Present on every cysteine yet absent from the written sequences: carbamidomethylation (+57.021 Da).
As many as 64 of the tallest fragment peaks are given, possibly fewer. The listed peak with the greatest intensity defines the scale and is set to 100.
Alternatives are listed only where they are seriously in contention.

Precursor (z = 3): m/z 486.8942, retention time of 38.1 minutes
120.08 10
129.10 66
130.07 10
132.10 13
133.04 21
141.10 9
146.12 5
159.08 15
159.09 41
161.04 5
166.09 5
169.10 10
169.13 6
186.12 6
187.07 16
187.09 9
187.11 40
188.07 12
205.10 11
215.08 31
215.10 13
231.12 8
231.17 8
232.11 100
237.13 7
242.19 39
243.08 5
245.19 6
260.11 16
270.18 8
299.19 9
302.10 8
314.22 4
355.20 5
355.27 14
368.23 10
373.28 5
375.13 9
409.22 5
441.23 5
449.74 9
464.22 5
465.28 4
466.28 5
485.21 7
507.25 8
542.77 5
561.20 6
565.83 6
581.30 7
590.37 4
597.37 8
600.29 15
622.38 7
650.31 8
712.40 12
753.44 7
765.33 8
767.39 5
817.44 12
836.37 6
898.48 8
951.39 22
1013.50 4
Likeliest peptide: CVDADWDTKHVL
Conf.: 99%
Modified residues: only the fixed ones
Theoretical neutral mass: 1457.6609 Da
Precursor error: -0.1 ppm
Explained intensity: 39%
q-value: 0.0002
Protein: Eukaryotic translation initiation factor 3 subunit I (EIF3I, Q13347)
Taxon: Homo sapiens
Residues whose order the peaks leave open: C1-V2, T8-K9
Fragment matches:
132.10	y1 +L
231.17	y2 +V
368.23	y3 +H
597.37	y5 +TK
299.19	y5 2+
712.40	y6 +D
898.48	y7 +W
449.74	y7 2+
1013.50	y8 +D
507.25	y8 2+
542.77	y9 2+ +A
600.29	y10 2+ +D
260.11	b2 +CV
375.13	b3 +D
561.20	b5 +AD
441.23	y7-NH3 2+
133.04	a1
232.11	a2
302.10	internal DAD
466.28	internal TKHV
159.09	immonium W

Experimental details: Organism of origin: Homo sapiens. Conditions of this sample: strain: HEK 293T; extract: chymotrypsin digest. The peptides result from digestion with chymotrypsin. Which instrument and fragmentation? Q Exactive and HCD.